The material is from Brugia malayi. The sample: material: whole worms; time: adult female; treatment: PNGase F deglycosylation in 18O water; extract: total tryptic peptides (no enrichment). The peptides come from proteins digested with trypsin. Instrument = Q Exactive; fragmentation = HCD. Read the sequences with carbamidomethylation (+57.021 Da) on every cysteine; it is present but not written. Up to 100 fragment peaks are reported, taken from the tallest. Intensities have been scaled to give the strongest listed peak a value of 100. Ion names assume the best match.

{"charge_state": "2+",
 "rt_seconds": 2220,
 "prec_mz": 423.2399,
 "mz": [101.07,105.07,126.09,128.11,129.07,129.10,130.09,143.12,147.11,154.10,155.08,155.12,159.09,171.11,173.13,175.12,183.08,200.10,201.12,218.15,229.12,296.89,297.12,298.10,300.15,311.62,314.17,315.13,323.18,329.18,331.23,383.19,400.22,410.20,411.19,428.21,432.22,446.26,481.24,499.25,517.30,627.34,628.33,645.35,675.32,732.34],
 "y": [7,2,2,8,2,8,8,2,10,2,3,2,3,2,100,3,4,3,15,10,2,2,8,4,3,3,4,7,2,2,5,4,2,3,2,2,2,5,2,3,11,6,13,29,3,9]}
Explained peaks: a2 at 173.13, y6 at 645.35, b2 at 201.12, b6 at 628.33, y5 at 517.30, y2 at 218.15, y1 at 147.11, y1-H2O at 129.10, y1-NH3 at 130.09, Imm-Q at 101.07, int(QAD) at 315.13, y6-H2O at 627.34, y3 at 331.23, y4 at 446.26, y6-H2O 2+ at 314.17, b4-NH3 at 383.19, int(QA) at 200.10, int(ADL) at 300.15, int(IQAD) at 428.21, int(DL) at 229.12, y6 2+ at 323.18, b4 at 400.22, b3 at 329.18
Potential peptides:
  SIQADLAK	0.99
Molecular formula: C36H64N10O13
Calculated mass: 844.4654 Da
Bonds covered: 6 of 7
From protein: 60S ribosomal protein L3, putative (bma-rpl-3, A0A158PYZ0)
Residues: 179-186
Residues whose order the peaks leave open: S1-I2